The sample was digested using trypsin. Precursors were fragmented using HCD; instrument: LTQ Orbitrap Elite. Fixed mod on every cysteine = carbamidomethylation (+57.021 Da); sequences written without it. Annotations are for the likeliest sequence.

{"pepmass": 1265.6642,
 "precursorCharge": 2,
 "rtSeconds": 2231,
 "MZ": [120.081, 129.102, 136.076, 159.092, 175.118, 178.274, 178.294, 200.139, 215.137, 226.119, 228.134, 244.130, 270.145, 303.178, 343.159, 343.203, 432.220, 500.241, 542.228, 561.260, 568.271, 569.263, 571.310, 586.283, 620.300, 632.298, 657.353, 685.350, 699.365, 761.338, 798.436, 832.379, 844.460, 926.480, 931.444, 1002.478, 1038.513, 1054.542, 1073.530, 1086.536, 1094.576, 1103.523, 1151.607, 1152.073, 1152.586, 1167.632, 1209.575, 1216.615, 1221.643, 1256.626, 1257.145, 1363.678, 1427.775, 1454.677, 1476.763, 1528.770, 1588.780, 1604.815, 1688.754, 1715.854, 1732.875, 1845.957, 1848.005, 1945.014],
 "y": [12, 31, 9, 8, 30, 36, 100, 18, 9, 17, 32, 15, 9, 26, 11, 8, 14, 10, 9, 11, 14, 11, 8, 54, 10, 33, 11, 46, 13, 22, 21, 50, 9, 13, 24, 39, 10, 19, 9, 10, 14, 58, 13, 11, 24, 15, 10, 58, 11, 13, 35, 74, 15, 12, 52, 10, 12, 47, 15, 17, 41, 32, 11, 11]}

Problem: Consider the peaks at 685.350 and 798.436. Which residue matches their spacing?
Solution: The distance between the peaks is 113.086, which fits the residue mass of leucine or isoleucine (L/I), 113.084.

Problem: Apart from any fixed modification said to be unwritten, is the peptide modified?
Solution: No.

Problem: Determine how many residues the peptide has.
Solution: Number of residues: 22.

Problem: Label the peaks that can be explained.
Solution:
1363.678 → y(12)
1103.523 → y(10)
1216.615 → y(11)
586.283 → b(5)
1476.763 → y(13)
832.379 → y(7)
1604.815 → y(14)
685.350 → b(6)
1732.875 → y(15)
1002.478 → y(9)
1257.145 → parent-NH3^2+
632.298 → y(5)
1845.957 → y(16)
228.134 → b(2)
175.118 → y(1)
303.178 → y(2)
931.444 → y(8)
761.338 → y(6)
798.436 → b(7)
1054.542 → b(9)
200.139 → a(2)
1715.854 → y(15)-NH3
244.130 → int. DK
1427.775 → b(12)
1167.632 → b(10)
432.220 → y(3)
568.271 → b(5)-H2O
1094.576 → y(19)^2+
926.480 → b(8)
120.081 → imm. F
561.260 → y(4)
1945.014 → y(17)
569.263 → b(5)-NH3
343.159 → b(3)
657.353 → a(6)
215.137 → int. LT

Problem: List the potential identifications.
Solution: NLDKDVLQQLFLTAVAEAEEQR
How sure: 99%